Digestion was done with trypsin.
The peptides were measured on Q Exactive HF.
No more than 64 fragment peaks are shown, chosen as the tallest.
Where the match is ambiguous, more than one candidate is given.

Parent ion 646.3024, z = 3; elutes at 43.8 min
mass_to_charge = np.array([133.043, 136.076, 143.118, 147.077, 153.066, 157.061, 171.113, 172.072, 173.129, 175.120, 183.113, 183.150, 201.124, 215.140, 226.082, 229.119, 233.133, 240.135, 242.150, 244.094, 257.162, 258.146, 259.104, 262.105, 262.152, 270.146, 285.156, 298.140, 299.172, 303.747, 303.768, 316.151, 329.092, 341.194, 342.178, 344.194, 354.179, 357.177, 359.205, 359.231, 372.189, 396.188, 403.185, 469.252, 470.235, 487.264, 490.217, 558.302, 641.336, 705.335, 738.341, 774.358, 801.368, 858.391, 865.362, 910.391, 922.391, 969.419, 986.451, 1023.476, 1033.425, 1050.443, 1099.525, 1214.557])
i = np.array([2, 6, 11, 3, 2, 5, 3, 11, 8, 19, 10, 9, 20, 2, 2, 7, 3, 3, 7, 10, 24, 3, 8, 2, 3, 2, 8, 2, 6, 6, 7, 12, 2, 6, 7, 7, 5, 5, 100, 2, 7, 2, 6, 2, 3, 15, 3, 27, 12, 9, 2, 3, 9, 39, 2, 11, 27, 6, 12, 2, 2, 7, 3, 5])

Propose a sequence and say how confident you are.
GGGLSSSLDLQGC(+57.02)M(+15.99)AQPSR
Chance of being right: 0.99

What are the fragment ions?
m/z 133.043: Imm-C(cam)
m/z 143.118: int. GL-CO
m/z 171.113: int. GL
m/z 172.072: b3+
m/z 173.129: int. LS-CO
m/z 175.120: y1+
m/z 183.113: int. LS-H2O
m/z 201.124: int. LS
m/z 229.119: int. LD
m/z 240.135: int. GLS-H2O
m/z 242.150: int. LQ
m/z 244.094: int. SSS-H2O
m/z 257.162: a4+
m/z 258.146: int. GLS
m/z 262.105: int. SSS
m/z 262.152: y2+
m/z 285.156: b4+
m/z 298.140: int. SLD-H2O
m/z 299.172: int. LQG
m/z 316.151: int. SLD
m/z 341.194: y3-H2O+
m/z 342.178: y3-NH3+
m/z 344.194: a5+
m/z 354.179: b5-H2O+
m/z 357.177: int. DLQ
m/z 359.205: y3+
m/z 372.189: b5+
m/z 403.185: int. SSLD
m/z 469.252: y4-H2O+
m/z 470.235: y4-NH3+
m/z 487.264: y4+
m/z 558.302: y5+
m/z 641.336: y6-CH4SO+
m/z 705.335: y6+
m/z 801.368: y7-CH4SO+
m/z 858.391: y8-CH4SO+
m/z 865.362: y7+
m/z 922.391: y8+
m/z 986.451: y9-CH4SO+
m/z 1033.425: y9-NH3+
m/z 1050.443: y9+
m/z 1214.557: b13-H2O+

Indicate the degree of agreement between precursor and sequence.
Expected m/z 646.2999; deviation +3.9 ppm.

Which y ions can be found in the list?
y1, y2, y3, y4, y5, y6, y7, y8 and y9.